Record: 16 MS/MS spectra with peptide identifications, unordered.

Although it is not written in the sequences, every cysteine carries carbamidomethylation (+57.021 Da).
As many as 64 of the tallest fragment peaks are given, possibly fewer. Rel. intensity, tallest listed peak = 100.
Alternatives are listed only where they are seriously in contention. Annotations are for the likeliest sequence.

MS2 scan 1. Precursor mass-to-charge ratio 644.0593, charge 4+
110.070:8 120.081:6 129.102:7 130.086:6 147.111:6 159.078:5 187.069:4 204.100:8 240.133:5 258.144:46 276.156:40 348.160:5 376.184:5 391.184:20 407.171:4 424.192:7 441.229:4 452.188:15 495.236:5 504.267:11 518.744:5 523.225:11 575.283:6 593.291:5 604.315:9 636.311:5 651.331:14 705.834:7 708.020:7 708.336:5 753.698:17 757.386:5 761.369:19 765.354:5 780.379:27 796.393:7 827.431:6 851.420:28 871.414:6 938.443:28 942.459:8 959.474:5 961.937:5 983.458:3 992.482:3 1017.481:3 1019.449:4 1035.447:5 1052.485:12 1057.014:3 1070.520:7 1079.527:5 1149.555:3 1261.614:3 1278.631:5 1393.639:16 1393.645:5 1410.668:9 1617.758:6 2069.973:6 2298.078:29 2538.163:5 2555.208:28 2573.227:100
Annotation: 2573.23 (precursor), 258.14 (y2-18), 276.16 (y2), 2298.08 (b20), 938.44 (y8), 851.42 (y7), 780.38 (y6), 391.18 (y3), 761.37 (b13^2+), 753.70 (y19^3+), 1393.64 (b12), 452.19 (b4), 651.33 (y5), 1052.49 (y9), 523.23 (b5), 504.27 (y4), 110.07 (immonium H), 129.10 (y1-18), 424.19 (a4), 708.02 (y18^3+), 796.39 (y20^3+), 120.08 (immonium F), 130.09 (y1-17), 147.11 (y1), 575.28 (b10^2+), 1617.76 (b14-18), 2069.97 (b18), 636.31 (b6), 961.94 (b17^2+), 159.08 (a2), 518.74 (b9^2+), 765.35 (b7), 1035.45 (y9-17), 1278.63 (b11), 187.07 (b2), 1019.45 (b9-17), 1149.56 (b10), 1017.48 (y17-17^2+)
Best match: DAQHALERDLEDKNSAEFIDEK 99%

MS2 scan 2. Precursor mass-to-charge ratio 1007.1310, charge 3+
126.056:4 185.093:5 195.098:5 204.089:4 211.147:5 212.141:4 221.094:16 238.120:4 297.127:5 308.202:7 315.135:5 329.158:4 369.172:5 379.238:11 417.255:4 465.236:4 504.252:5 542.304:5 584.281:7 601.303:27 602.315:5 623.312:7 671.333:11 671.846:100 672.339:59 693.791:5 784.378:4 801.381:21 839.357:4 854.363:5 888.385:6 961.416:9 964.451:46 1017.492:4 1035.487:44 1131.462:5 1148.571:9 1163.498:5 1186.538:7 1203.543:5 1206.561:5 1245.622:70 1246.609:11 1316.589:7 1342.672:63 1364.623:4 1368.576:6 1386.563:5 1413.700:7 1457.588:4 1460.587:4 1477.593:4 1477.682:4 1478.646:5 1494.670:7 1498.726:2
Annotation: 671.85 (y13^2+), 1245.62 (y12), 1342.67 (y13), 672.34 (y7), 964.45 (y9), 1035.49 (y10), 601.30 (y6), 801.38 (y8), 221.09 (b2), 961.42 (b10), 1148.57 (y11), 584.28 (y6-17), 623.31 (y12^2+), 1413.70 (y14), 504.25 (y5), 1163.50 (b12), 185.09 (PS internal), 329.16 (y3-17), 839.36 (b17^2+), 1364.62 (y27^2+), 1460.59 (b15-17)
Best match: YGAPSAGYGHTTAENEAPPLAYEAPSAGNR 90%

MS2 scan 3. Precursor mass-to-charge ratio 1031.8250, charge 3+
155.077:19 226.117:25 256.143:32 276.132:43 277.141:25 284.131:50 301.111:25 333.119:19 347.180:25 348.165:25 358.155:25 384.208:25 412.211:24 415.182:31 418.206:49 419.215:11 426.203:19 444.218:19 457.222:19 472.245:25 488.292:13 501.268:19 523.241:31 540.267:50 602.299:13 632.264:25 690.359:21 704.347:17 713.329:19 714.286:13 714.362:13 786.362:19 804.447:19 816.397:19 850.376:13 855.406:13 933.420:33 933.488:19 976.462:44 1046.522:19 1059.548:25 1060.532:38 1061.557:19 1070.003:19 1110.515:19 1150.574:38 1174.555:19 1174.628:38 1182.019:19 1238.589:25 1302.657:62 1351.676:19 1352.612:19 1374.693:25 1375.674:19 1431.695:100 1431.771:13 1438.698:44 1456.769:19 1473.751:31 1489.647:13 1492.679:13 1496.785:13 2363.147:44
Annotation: 540.27 (y4), 976.46 (y15^2+), 1438.70 (y11), 2363.15 (y19), 523.24 (y4-17), 1238.59 (y9), 1374.69 (y11-64), 1046.52 (y8-64), 713.33 (b8-18), 1110.52 (y8), 1351.68 (y10), 602.30 (b7), 850.38 (y6)
Best match: VVGGMSAEPGAWPWMVSLQIFM[Oxidation]YHNNR 90%

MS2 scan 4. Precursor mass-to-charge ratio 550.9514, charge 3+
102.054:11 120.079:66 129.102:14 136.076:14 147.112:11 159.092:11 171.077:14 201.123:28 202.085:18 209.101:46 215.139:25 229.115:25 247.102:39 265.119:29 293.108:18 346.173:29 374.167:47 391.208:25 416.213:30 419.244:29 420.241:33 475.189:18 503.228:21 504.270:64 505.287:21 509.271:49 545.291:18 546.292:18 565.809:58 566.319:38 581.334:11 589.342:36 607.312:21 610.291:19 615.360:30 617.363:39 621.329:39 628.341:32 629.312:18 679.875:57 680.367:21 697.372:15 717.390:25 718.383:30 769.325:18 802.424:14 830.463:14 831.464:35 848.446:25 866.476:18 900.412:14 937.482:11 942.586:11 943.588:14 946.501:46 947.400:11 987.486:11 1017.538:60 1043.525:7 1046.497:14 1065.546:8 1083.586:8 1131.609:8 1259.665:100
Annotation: 1259.67 (y10), 1017.54 (y8), 565.81 (y9^2+), 679.88 (y11^2+), 509.27 (y8^2+), 374.17 (b3-18), 946.50 (y7), 621.33 (y10-18^2+), 589.34 (y4), 831.46 (y6), 718.38 (y5), 265.12 (a2), 293.11 (b2), 129.10 (y1-18), 136.08 (immonium Y), 102.05 (a1), 147.11 (y1), 159.09 (immonium W)
Best match: EYVELADLEQKWK 99%

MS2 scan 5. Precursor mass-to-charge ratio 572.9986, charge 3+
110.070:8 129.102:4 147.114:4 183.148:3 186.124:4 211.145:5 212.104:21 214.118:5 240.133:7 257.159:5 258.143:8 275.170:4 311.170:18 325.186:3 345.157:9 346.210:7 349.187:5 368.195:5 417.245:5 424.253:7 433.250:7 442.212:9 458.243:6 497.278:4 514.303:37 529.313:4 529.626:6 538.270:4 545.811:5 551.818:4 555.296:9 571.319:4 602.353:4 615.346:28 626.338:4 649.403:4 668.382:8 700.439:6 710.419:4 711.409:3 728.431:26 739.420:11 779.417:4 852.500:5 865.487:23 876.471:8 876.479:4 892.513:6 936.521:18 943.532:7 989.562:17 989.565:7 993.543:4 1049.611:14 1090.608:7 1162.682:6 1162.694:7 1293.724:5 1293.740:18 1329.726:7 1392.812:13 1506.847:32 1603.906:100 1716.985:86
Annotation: 1603.91 (y15), 1716.99 (precursor), 514.30 (y5), 1506.85 (y14), 615.35 (y6), 728.43 (y7), 865.49 (y8), 212.10 (PN internal), 1293.74 (y12), 311.17 (PNV internal), 936.52 (y9), 989.56 (b9), 1049.61 (y10), 1392.81 (y13), 345.16 (NVM internal), 555.30 (b5), 442.21 (PNVM internal), 110.07 (immonium H), 668.38 (b6), 258.14 (y2-17), 1162.69 (y11), 240.13 (PAA internal), 424.25 (b4), 433.25 (y8^2+), 346.21 (y3), 458.24 (NVML internal), 852.50 (b8), 211.15 (b2), 214.12 (NV internal), 368.20 (PAAQ internal), 417.25 (y4), 710.42 (y7-18), 147.11 (y1), 186.12 (NV-28 internal), 129.10 (y1-18), 497.28 (y5-17), 602.35 (b11^2+), 538.27 (b5-17), 275.17 (y2), 551.82 (b10^2+), 183.15 (a2), 325.19 (b3), 711.41 (y7-17)
Best match: IPNVMLLAHLTPAAQK 99%

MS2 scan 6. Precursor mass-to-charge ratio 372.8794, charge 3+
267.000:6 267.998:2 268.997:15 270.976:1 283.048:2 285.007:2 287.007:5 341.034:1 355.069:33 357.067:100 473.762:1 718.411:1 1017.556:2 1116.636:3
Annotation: 1017.56 (y9), 718.41 (y6), 473.76 (y8^2+)
Best match: VAEVTDIKNK 90%

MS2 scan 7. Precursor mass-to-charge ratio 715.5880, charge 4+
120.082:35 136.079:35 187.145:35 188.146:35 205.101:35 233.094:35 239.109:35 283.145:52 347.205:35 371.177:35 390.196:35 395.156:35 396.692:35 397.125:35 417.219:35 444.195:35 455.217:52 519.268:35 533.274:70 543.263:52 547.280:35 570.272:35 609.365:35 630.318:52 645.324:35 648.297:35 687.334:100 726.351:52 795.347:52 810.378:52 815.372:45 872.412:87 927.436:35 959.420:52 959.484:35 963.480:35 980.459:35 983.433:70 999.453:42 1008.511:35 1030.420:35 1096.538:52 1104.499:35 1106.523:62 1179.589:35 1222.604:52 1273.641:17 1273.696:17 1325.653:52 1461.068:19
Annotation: 687.33 (y7), 872.41 (y9), 533.27 (y5), 1106.52 (y11), 630.32 (y6), 999.45 (y19^2+), 120.08 (immonium F), 205.10 (a2), 233.09 (b2), 347.21 (y3), 444.20 (b4-18)
Best match: TMTQSLVTLAEDNMAFFSGQGPGETAR 90%

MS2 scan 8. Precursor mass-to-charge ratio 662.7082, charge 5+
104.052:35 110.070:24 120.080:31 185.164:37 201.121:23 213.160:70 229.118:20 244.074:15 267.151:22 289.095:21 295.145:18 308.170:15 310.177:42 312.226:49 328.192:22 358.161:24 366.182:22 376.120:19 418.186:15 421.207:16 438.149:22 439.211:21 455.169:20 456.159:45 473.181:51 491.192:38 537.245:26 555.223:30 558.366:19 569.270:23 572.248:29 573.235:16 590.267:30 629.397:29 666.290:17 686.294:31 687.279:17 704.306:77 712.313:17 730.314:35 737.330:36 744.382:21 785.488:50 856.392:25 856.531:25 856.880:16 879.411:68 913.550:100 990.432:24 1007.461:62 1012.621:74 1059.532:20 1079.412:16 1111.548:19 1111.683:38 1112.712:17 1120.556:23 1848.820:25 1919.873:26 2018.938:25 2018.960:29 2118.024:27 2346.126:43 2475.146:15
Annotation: 704.31 (b6), 213.16 (LV internal), 879.41 (y6), 1007.46 (y7), 473.18 (b4-18), 312.23 (LVV internal), 2346.13 (y19), 310.18 (y2), 491.19 (b4), 185.16 (LV-28 internal), 104.05 (immonium M), 686.29 (b6-18), 120.08 (immonium F), 590.27 (b5), 572.25 (b5-18), 2118.02 (y17), 1919.87 (y15), 856.39 (y13^2+), 2018.94 (y16), 1848.82 (y14), 990.43 (y7-17), 358.16 (EDL internal), 110.07 (immonium H), 1120.56 (y8), 569.27 (y4), 744.38 (y18^3+), 439.21 (MGHI internal), 289.10 (b2), 229.12 (DL internal), 455.17 (HEMG internal), 376.12 (MED internal), 687.28 (b6-17), 573.24 (b5-17), 421.21 (y3-17), 1079.41 (b9), 308.17 (VAH internal), 2475.15 (y20)
Best match: QCTTVNMEDLVVAHHEMGHIQYFMQYK 90%

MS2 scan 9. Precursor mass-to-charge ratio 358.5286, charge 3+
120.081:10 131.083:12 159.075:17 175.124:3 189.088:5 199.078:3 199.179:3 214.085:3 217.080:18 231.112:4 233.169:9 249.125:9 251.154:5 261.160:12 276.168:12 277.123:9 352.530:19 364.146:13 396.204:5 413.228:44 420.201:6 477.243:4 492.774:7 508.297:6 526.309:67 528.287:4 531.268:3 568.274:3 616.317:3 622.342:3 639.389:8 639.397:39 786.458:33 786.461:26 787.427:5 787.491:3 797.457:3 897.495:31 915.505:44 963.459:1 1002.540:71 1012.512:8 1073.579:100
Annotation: 1073.58 (precursor), 1002.54 (y8), 526.31 (y4), 915.51 (y7), 413.23 (y3), 639.40 (y5), 897.50 (y7-18), 786.46 (y6), 352.53 (precursor-18^3+), 217.08 (SE internal), 159.08 (b2), 131.08 (a2), 276.17 (y2), 261.16 (FI internal), 120.08 (immonium F), 492.77 (y8-18^2+), 508.30 (y4-18), 189.09 (SE-28 internal), 396.20 (y3-17)
Best match: ASEFILHTR 99%

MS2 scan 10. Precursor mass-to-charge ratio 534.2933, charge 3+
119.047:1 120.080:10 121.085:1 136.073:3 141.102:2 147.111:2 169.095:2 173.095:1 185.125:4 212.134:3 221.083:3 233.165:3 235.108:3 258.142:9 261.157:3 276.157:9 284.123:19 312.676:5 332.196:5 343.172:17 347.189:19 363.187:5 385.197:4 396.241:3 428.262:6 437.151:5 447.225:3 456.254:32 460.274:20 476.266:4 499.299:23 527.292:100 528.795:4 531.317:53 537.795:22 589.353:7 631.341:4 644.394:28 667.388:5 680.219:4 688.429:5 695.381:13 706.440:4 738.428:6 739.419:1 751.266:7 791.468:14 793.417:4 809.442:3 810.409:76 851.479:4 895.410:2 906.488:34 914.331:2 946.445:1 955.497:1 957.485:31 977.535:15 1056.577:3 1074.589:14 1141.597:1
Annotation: 527.29 (b5), 810.41 (b8), 531.32 (y5), 906.49 (y8), 456.25 (b4), 957.49 (b9), 644.39 (y6), 499.30 (a5), 537.80 (y10^2+), 460.27 (y4), 284.12 (PAD internal), 347.19 (y3), 343.17 (b3), 977.54 (y9), 791.47 (y7), 1074.59 (y10), 695.38 (b7), 120.08 (immonium F), 258.14 (y2-18), 276.16 (y2), 428.26 (a4), 332.20 (FLA internal), 667.39 (a7), 312.68 (b6^2+), 528.80 (y10-18^2+), 447.23 (ADFL internal), 396.24 (y7^2+), 1056.58 (y10-18), 141.10 (AP-28 internal), 147.11 (y1), 169.10 (AP internal), 1141.60 (b11)
Best match: RGEIAPADFLALAEK 99%

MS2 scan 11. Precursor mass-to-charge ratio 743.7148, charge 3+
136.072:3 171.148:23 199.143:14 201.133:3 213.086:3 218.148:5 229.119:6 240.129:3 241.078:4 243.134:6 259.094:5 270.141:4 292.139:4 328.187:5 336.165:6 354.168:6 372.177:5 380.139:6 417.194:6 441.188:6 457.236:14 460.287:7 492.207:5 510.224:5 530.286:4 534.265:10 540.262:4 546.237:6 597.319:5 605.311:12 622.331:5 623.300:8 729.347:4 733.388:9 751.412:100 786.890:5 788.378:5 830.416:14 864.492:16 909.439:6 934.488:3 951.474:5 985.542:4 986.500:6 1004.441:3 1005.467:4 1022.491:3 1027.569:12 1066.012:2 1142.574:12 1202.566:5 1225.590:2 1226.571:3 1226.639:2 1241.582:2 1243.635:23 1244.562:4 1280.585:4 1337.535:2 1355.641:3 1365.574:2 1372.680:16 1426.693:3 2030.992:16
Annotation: 751.41 (y7), 1243.64 (y11), 171.15 (a2), 864.49 (y8), 1372.68 (y12), 2030.99 (y18), 199.14 (b2), 457.24 (b4), 830.42 (y15^2+), 1027.57 (y9), 1142.57 (y10), 534.27 (PGHLE internal), 733.39 (y7-18), 986.50 (b9), 354.17 (EEL-18 internal), 243.13 (EL internal), 229.12 (VE internal), 622.33 (y11^2+), 259.09 (EE internal), 328.19 (b3), 786.89 (y14^2+), 951.47 (y17^2+), 1202.57 (b11), 218.15 (y2), 372.18 (EEL internal), 292.14 (PGH internal), 1355.64 (y12-17)
Best match: VVEELSSLETDYLPGHLEAK 99%

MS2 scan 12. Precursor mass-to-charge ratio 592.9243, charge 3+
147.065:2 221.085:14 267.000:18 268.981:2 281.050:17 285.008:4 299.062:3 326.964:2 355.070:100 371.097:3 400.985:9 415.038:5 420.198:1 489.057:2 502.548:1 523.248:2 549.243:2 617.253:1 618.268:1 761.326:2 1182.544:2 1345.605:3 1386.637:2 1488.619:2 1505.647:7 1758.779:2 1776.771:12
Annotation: 1505.65 (y11), 1345.61 (y10), 1182.54 (y9), 523.25 (y8^2+), 761.33 (y6), 1488.62 (y11-17), 549.24 (y4), 502.55 (y11^3+), 420.20 (y3)
Best match: DGVCYHQRPDENMR 90%

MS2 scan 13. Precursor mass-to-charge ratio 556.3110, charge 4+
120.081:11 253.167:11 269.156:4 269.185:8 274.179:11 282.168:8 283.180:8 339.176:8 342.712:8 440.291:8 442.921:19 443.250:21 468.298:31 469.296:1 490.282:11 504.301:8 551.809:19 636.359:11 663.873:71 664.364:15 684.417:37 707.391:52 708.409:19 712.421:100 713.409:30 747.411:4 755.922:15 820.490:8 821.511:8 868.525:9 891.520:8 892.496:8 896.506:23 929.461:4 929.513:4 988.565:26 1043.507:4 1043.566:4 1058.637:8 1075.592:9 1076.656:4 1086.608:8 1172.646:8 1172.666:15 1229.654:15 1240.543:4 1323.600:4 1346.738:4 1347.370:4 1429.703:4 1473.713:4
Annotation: 712.42 (b6), 663.87 (y12^2+), 707.39 (y5), 468.30 (b4), 988.57 (y8), 896.51 (b8), 442.92 (y12^3+), 551.81 (precursor-18^4+), 755.92 (y14^2+), 1172.67 (y10), 120.08 (immonium F), 253.17 (b2-17), 274.18 (b5-18^2+), 636.36 (y4), 1075.59 (y9), 283.18 (b5^2+), 820.49 (y6), 891.52 (y7), 747.41 (y14-17^2+)
Best match: LRPTPFPSPGPSPALAFWKR 99%

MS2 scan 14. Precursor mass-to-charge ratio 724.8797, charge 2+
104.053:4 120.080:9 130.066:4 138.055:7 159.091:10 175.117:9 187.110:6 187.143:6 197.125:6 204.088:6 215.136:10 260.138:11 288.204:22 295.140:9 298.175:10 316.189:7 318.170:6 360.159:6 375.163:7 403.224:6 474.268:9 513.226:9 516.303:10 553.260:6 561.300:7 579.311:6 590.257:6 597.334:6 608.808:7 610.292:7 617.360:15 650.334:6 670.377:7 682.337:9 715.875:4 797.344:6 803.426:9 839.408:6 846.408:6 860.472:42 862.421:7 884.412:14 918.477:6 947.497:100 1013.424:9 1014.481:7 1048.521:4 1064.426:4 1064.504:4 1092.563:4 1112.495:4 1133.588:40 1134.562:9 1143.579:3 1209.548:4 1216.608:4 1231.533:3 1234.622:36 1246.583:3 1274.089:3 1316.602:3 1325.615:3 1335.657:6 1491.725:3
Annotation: 947.50 (y8), 860.47 (y7), 1133.59 (y9), 1234.62 (y10), 288.20 (y2), 617.36 (y5), 159.09 (immonium W), 215.14 (b2), 298.18 (b3-18), 175.12 (y1), 803.43 (y6), 316.19 (b3), 375.16 (TWS internal), 608.81 (y10-18^2+), 187.14 (a2), 403.22 (y3), 1335.66 (y11), 197.13 (b2-18), 715.88 (precursor-18^2+), 1216.61 (y10-18)
Best match: LTTWSGWTLDLR 99%

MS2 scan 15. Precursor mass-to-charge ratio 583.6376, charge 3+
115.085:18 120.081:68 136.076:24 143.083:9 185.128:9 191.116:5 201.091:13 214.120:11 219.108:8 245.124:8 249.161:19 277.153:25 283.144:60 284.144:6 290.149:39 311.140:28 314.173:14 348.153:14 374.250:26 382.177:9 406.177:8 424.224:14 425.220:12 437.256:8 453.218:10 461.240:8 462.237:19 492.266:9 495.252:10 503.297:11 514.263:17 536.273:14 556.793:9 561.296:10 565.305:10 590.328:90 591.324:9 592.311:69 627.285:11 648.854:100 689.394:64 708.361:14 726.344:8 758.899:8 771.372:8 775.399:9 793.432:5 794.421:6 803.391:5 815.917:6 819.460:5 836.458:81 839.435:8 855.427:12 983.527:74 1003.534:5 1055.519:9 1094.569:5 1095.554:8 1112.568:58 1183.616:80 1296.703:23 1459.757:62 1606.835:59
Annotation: 648.85 (y11^2+), 590.33 (y5), 836.46 (y7), 1183.62 (y10), 983.53 (y8), 592.31 (y10^2+), 120.08 (immonium F), 689.39 (y6), 1459.76 (y12), 283.14 (FY-28 internal), 1606.84 (y13), 1112.57 (y9), 290.15 (b3), 311.14 (FY internal), 374.25 (y3), 277.15 (YL internal), 136.08 (immonium Y), 1296.70 (y11), 249.16 (YL-28 internal), 115.09 (a2), 314.17 (LAE internal), 424.22 (FYL internal), 425.22 (a4), 503.30 (y4), 453.22 (b4), 143.08 (b2), 185.13 (LA internal), 382.18 (AFY internal), 492.27 (y8^2+), 556.79 (y9^2+), 461.24 (LAEF internal), 839.44 (y14^2+), 1095.55 (y9-17), 1094.57 (y9-18)
Best match: AAFYLAEFFVSEARK 99%

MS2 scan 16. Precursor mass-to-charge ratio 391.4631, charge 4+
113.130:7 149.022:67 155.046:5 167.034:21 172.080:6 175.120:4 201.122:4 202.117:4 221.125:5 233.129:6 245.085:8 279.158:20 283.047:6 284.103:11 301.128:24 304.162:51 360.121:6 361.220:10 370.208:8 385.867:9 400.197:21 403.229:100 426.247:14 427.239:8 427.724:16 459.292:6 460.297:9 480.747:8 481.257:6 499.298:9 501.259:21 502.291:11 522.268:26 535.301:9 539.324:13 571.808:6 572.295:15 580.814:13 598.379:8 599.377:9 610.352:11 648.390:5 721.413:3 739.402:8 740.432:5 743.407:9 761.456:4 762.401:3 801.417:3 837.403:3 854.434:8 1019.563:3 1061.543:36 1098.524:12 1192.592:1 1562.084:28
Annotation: 403.23 (y3), 304.16 (y2), 1061.54 (b9), 522.27 (b9-18^2+), 301.13 (b2), 400.20 (b3), 572.30 (b10-17^2+), 580.81 (b10^2+), 502.29 (y4), 480.75 (b8^2+), 571.81 (b10-18^2+), 175.12 (y1), 201.12 (VT internal), 202.12 (y3^2+)
Best match: YHVTAKPYTVVER 99%

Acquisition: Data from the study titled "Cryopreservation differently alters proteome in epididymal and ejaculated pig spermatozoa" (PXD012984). Source organism: Sus scrofa domesticus. Sperm pellets extracted in urea/thiourea/CHAPS buffer, cleaned by 1D SDS-PAGE, in-gel trypsin digestion; nanoLC C18 180 min gradient on TripleTOF 5600, data-dependent acquisition for the spectral library and SWATH for quantification. Conditions of this sample: material: spermatozoa. The digest was prepared with trypsin. Instrument used: TripleTOF 5600.